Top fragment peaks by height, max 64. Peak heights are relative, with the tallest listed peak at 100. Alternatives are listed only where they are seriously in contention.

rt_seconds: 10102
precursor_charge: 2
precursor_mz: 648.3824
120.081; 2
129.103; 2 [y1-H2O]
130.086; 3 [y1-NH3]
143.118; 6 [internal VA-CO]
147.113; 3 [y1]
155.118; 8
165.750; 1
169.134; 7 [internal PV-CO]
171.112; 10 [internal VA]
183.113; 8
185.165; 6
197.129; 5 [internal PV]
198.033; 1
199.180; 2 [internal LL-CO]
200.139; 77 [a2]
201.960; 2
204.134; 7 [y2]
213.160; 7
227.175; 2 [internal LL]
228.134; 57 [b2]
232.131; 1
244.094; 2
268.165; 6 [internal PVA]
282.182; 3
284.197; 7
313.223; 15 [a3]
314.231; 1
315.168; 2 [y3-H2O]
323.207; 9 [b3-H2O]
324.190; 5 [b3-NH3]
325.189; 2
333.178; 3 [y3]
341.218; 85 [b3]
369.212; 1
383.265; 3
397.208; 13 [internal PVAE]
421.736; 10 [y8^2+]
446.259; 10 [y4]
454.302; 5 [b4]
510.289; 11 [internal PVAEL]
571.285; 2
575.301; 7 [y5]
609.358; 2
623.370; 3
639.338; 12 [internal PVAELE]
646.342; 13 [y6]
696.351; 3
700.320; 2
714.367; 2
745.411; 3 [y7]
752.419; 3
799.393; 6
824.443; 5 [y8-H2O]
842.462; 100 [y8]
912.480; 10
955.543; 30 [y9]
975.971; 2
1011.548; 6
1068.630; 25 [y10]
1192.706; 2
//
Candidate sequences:
1) NLLLPVAELEGK (99%)
Mods: none; Elemental formula: C59H102N14O18; Calculated mass: 1294.7497 Da; Error: +0.5 ppm; Species: Homo sapiens

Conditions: The origin of the sample is Homo sapiens. Sample details: method: Q Exactive, LC-MS/MS. Precursors were fragmented using HCD.